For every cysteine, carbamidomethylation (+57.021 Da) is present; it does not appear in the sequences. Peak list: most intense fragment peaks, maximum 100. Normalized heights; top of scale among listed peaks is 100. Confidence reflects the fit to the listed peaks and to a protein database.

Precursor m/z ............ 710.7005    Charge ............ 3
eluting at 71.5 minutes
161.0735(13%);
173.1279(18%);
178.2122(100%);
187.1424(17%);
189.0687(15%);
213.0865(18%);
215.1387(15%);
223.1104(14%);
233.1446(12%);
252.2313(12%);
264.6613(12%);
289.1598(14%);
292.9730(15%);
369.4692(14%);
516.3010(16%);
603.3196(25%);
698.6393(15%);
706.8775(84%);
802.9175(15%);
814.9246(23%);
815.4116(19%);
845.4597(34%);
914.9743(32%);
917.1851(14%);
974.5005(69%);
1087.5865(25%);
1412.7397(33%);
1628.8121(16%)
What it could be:
1. GMITVTDPDLIEK[GG]SNLNR (confident, 99%)
Modifications: a diglycine remnant of ubiquitin on K13 | Formula: C89H152N26O32S | Monoisotopic mass: 2129.0787 Da | Error: +0.5 ppm | Matched intensity: 64% | From protein: Ubiquitin-like modifier-activating enzyme 6 (UBA6, A0AVT1) | Organism: Homo sapiens | Order taken from the database: G1-M2, T4-V5, D9-L10, K13-L16, N17-R18
What each peak is: 161.0735 [a2], 187.1424 [internal-IT-CO], 189.0687 [b2], 213.0865 [internal-DP], 215.1387 [internal-IT], 289.1598 [y2], 603.3196 [b6], 706.8775 [y11++], 814.9246 [y13++], 815.4116 [b8], 845.4597 [y6], 914.9743 [y15++], 974.5005 [y7], 1087.5865 [y8], 1412.7397 [y11], 1628.8121 [y13]

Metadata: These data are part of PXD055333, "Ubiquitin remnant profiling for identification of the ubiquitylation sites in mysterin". Biological source: Homo sapiens. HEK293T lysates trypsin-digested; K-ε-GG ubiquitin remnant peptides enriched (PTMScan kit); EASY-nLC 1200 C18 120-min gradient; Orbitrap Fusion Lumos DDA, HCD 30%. Conditions of this sample: strain: HEK293T; material: cells; genotype: mysterin RING finger mutant (H4014N) overexpression; extract: K-ε-GG ubiquitin remnant peptide enrichment. Enzymatic digestion was performed using trypsin. The instrument in this experiment was Orbitrap Fusion Lumos; ions were fragmented by HCD.